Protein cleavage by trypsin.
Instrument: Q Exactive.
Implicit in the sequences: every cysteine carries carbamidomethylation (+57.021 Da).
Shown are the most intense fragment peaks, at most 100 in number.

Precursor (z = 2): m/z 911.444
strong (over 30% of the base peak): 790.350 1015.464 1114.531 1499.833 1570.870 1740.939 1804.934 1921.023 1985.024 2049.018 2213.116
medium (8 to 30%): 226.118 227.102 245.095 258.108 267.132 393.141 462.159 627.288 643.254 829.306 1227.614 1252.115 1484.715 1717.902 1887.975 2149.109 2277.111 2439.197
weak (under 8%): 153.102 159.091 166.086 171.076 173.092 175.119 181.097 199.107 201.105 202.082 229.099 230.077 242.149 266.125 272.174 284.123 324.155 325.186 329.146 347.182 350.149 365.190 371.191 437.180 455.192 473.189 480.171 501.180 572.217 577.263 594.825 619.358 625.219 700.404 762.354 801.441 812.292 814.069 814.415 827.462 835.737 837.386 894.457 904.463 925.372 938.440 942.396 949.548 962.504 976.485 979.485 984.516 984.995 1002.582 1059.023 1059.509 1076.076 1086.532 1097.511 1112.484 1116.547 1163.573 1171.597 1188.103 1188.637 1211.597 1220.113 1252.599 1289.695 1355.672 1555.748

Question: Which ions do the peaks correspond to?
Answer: 166.09 = y1 +F | 267.13 = y2 +T | 266.13 = b2 +HQ | 365.19 = b3 +V | 627.29 = b5 +FD | 790.35 = b6 +Y | 1015.46 = b8 +PQ | 1114.53 = b9 +V | 1227.61 = b10 +L | 1355.67 = b11 +Q | 1484.72 = b12 +E | 1555.75 = b13 +A | 577.26 = y5-H2O | 347.18 = b3-H2O | 1097.51 = b9-NH3 | 762.35 = a6 | 1086.53 = a9 | 325.19 = int(PQV) | 329.15 = int(QEA) | 371.19 = int(LQE)

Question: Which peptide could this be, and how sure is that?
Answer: HQVFDYPQVLQEATF
Certainty: 99%

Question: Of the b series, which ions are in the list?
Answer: b2, b3, b5, b6, b8, b9, b10, b11, b12 and b13.

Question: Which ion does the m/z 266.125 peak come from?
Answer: The peak at m/z 266.125 is assigned to b2, which represents the first 2 residues (HQ), charge 1+.

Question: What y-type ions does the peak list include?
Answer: y1 and y2.

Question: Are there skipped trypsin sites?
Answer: No site was missed.